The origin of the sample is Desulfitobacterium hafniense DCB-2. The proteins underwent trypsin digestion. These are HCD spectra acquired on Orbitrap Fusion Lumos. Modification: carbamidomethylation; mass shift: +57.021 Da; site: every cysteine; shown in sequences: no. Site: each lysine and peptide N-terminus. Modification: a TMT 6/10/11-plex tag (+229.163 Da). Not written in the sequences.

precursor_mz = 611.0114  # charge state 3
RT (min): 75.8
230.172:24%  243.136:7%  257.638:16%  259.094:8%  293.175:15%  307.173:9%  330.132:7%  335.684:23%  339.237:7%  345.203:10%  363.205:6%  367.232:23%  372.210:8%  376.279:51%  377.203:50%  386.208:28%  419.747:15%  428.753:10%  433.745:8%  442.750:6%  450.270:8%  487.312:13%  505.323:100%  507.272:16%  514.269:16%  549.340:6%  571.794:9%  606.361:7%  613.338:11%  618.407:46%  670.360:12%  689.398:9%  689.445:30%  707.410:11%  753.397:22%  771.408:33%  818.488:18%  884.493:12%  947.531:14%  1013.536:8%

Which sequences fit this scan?
HM[+15.9949]VGTIEEAIEK
Probability: 98%
Close rivals: n/a

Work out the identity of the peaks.
230.172 [cleaved tag], 243.136 [int IE], 257.638 [b2++], 259.094 [int EE], 307.173 [b3++], 330.132 [int EEA], 335.684 [b4++], 339.237 [a1+], 367.232 [b1+], 376.279 [y1+], 377.203 [b5-H2O++], 386.208 [b5++], 433.745 [b6-H2O++], 442.750 [b6++], 450.270 [b2-CH4SO+], 487.312 [y2-H2O+], 505.323 [y2+], 507.272 [b7++], 514.269 [b2+], 549.340 [b3-CH4SO+], 571.794 [b8++], 606.361 [b4-CH4SO+], 613.338 [b3+], 618.407 [y3+], 670.360 [b4+], 689.445 [y4+], 707.410 [b5-CH4SO+], 753.397 [b5-H2O+], 771.408 [b5+], 818.488 [y5+], 884.493 [b6+], 947.531 [y6+], 1013.536 [b7+]

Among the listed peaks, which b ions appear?
b1, b2, b3, b4, b5, b6, b7 and b8.

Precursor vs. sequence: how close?
theoretical_mz=611.0060; error=+8.8 ppm.

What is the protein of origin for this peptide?
ATP synthase subunit beta (atpD, B8FZ34), residues 448 to 459.

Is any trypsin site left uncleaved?
No, none.